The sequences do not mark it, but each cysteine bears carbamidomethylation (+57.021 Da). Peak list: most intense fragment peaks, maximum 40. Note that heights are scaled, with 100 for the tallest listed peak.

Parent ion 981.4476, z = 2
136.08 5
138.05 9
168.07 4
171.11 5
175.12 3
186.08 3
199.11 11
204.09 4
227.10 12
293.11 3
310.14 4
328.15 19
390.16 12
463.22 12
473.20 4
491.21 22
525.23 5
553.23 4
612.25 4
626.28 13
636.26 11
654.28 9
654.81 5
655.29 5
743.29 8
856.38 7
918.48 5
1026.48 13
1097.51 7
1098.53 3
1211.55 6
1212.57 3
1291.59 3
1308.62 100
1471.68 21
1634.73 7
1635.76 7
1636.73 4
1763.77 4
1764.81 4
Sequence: TPEYYPNAGLIMNYCR (prob. 99%)
Modified residues: only the fixed ones
Chemical formula: C87H128N22O26S2
Theoretical neutral mass: 1960.8812 Da
Explained intensity: 85%
Bond coverage: 10 of 15
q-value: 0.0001
Source protein: Apolipoprotein(a) (LPA, P08519)
Organism: Homo sapiens
Assignments: 136.08 Imm-Y; 171.11 a2+; 175.12 y1+; 199.11 b2+; 227.10 int. PE; 293.11 int. EY; 310.14 b3-H2O+; 328.15 b3+; 390.16 int. PEY; 463.22 a4+; 473.20 b4-H2O+; 491.21 b4+; 553.23 int. PEYY; 612.25 y4+; 626.28 a5+; 636.26 b5-H2O+; 654.28 b5+; 654.81 y11++; 743.29 y5+; 856.38 y6+; 1026.48 y8+; 1097.51 y9+; 1291.59 y11-NH3+; 1308.62 y11+; 1471.68 y12+; 1634.73 y13+; 1763.77 y14+

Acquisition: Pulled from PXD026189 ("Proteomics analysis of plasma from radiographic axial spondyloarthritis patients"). Sample: Homo sapiens. Sample conditions: material: depleted plasma; treatment: adalimumab; clinical group: axial spondyloarthritis, non-responder. Protein digestion was performed with trypsin. Source instrument: Q Exactive HF.